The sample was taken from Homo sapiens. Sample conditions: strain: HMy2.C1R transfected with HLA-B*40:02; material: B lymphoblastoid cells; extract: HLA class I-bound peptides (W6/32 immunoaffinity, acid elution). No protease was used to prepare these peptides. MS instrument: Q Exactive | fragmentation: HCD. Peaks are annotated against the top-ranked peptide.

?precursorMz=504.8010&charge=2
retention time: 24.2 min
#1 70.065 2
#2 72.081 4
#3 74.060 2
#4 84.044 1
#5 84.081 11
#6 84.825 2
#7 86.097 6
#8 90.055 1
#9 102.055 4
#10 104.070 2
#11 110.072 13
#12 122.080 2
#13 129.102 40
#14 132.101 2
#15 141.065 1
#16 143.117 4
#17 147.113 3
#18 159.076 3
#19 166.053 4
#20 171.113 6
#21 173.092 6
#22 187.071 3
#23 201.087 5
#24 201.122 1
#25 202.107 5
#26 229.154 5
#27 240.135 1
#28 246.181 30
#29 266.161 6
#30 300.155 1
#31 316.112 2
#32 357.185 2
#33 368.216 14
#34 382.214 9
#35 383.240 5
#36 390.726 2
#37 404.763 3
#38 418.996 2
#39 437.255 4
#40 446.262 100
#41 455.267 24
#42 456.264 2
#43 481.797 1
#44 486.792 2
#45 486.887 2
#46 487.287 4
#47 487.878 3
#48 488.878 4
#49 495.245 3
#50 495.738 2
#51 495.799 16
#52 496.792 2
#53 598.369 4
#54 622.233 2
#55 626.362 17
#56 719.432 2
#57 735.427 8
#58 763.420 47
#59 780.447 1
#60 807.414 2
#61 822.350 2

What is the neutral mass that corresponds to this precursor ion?
Applying (m/z − 1.00728) × 2 yields 1007.587 Da.

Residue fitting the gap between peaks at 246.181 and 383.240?
The gap amounts to 137.059; the matching residue is histidine (H) at residue mass 137.059.

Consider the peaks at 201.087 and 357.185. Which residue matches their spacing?
The observed gap, 156.098, agrees with the residue mass of arginine (R), 156.101.

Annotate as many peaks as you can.
246.181  y2+ +KV
383.240  y3+ +H
404.763  y7++
201.087  b2+ +AE
357.185  b3+ +R
626.362  b6+ +VGL
763.420  b7+ +H
382.214  b7++
446.262  b8++ +K
229.154  y2-NH3+
437.255  b8-H2O++
173.092  a2+
598.369  a6+
735.427  a7+
495.799  precursor-H2O++
143.117  int. GL-CO
171.113  int. GL
266.161  int. HK
72.081  immonium V
84.044  immonium E-H2O
84.081  immonium K-NH3
86.097  immonium L/I
102.055  immonium E
110.072  immonium H

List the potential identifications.
AERVGLHKV - 0.99

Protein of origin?
DNA topoisomerase 2-alpha (TOP2A, P11388), residues 980 to 988.

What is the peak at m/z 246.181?
m/z 246.181 is identified as y2+, representing the last 2 residues (KV), charge 1+.

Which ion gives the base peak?
m/z 446.262 = b8++; the first 8 residues (AERVGLHK), charge 2+.

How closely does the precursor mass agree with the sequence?
The calculated m/z equals 504.8011; accordingly, the error equals -0.2 ppm.